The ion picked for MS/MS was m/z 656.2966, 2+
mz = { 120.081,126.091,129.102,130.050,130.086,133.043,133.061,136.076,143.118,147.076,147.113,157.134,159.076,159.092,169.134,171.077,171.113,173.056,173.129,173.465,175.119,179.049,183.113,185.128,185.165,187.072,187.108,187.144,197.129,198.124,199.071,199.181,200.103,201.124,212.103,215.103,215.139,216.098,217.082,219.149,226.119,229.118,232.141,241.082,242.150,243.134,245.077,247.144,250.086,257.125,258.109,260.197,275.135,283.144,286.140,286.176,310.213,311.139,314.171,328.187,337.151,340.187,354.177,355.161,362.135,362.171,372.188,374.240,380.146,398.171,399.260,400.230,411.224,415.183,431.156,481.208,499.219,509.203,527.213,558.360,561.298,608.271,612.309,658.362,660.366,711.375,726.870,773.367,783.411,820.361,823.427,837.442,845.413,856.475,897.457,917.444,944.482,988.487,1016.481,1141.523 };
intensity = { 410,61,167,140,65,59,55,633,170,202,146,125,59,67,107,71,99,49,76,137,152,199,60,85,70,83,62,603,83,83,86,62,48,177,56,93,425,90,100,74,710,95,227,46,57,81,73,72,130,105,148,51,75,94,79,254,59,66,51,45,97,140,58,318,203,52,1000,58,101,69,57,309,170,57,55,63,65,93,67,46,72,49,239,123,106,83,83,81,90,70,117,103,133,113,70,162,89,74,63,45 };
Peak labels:
- 147.076: y1
- 275.135: y2
- 372.188: y3
- 217.082: b2
- 380.146: b3
- 527.213: b4
- 130.050: y1-NH3
- 257.125: y2-H2O
- 258.109: y2-NH3
- 354.177: y3-H2O
- 355.161: y3-NH3
- 199.071: b2-H2O
- 362.135: b3-H2O
- 509.203: b4-H2O
- 608.271: b5-H2O
- 499.219: a4
- 286.140: int(VDA)
- 362.171: int(FVD)
- 398.171: int(SYF)
- 120.081: F immonium
- 136.076: Y immonium
Possible sequences:
1. ESYFVDAQPQQ 99%
PTMs: none
Monoisotopic mass: 1310.5779 Da
Explained intensity: 31%
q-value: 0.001
Measured neutral mass: 1310.579 Da

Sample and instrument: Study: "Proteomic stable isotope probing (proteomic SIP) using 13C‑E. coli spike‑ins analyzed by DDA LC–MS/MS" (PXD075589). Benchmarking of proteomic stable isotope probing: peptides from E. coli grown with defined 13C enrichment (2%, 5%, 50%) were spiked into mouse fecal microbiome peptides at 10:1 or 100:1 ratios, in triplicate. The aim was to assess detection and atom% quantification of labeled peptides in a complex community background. Experimental condition: organism: mouse gut microbiome with Escherichia coli spike-in; material: feces peptides spiked with E. coli peptides; treatment: 13C-labeled E. coli peptide spike-in; dose: 2 atom% 13C. Digest: trypsin. The peptide ions were fragmented by HCD; the mass spectrometer was Orbitrap Fusion.